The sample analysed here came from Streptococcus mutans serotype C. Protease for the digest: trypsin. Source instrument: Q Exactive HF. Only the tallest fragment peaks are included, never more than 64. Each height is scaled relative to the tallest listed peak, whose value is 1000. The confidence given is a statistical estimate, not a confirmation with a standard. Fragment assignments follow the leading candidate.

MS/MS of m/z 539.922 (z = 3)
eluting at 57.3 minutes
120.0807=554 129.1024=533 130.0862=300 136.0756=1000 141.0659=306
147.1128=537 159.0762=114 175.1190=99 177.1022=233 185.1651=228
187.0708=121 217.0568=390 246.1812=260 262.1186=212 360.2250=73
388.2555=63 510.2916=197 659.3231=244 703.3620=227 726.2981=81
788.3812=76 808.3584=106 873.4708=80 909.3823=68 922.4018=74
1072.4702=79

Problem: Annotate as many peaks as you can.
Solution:
- 120.08: imm. F
- 129.10: y1-H2O+
- 130.09: y1-NH3+
- 136.08: imm. Y
- 147.11: y1+
- 159.08: a2+
- 187.07: b2+
- 246.18: y2+
- 510.29: y4+
- 659.32: y10++
- 788.38: y6+
- 808.36: PREFYD internal

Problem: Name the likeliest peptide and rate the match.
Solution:
1. ADNPREFYDTYVK: almost certain, 99%

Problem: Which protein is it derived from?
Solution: Major cell-surface adhesin PAc (pac, P11657), residues 1272 to 1284; the same sequence is also encoded elsewhere (other genes: 14).